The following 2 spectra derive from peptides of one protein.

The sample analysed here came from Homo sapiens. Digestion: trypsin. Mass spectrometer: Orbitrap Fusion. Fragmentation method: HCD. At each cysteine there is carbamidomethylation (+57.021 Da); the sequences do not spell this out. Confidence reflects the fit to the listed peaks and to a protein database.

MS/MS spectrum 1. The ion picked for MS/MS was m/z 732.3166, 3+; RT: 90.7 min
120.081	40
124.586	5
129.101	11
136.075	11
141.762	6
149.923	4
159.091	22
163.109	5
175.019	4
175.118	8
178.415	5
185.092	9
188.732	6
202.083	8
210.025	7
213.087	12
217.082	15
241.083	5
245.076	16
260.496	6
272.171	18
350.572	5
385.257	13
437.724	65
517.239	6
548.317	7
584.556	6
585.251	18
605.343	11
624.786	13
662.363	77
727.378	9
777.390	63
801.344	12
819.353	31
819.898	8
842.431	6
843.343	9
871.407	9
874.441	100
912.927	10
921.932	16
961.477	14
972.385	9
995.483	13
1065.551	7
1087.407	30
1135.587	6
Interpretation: DEEEPKDEDFSPDGGYIPR, 0.99
Assignments: [(120.08, "immonium F"), (136.08, "immonium Y"), (175.12, "y1"), (185.09, "int. SP"), (213.09, "int. PD"), (217.08, "a2"), (245.08, "b2"), (272.17, "y2"), (385.26, "y3"), (437.72, "y8 2+"), (548.32, "y4"), (585.25, "int. PKDED"), (605.34, "y5"), (662.36, "y6"), (777.39, "y7"), (843.34, "b7"), (874.44, "y8"), (961.48, "y9"), (972.39, "b8"), (1087.41, "b9")]

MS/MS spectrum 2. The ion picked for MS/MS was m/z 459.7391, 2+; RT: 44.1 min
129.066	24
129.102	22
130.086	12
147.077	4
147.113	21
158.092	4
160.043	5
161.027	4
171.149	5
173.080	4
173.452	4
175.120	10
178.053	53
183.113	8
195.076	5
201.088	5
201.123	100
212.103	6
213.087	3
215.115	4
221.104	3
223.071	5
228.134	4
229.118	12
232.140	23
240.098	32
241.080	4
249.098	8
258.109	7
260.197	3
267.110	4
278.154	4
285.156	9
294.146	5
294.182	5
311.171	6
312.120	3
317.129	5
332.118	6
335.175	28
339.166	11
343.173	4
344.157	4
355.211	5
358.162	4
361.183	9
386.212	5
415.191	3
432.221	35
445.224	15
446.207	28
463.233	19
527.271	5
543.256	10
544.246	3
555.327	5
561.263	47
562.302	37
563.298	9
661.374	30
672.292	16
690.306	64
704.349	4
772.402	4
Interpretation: EQVVQGMK, 0.99
Assignments: [(129.10, "y1-H2O"), (130.09, "y1-NH3"), (147.11, "y1"), (240.10, "b2-H2O"), (241.08, "b2-NH3"), (258.11, "b2"), (278.15, "y2"), (285.16, "int. VQG"), (317.13, "int. QGM"), (335.18, "y3"), (339.17, "b3-H2O"), (445.22, "y4-H2O"), (446.21, "y4-NH3"), (463.23, "y4"), (562.30, "y5"), (661.37, "y6"), (772.40, "y7-NH3")]

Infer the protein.
Thioredoxin domain-containing protein 12 (TXNDC12, O95881).

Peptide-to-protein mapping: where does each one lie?
DEEEPKDEDFSPDGGYIPR (96-114), EQVVQGMK (145-152).

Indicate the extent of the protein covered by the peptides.
Covered: 27 of 172 residues = 16%.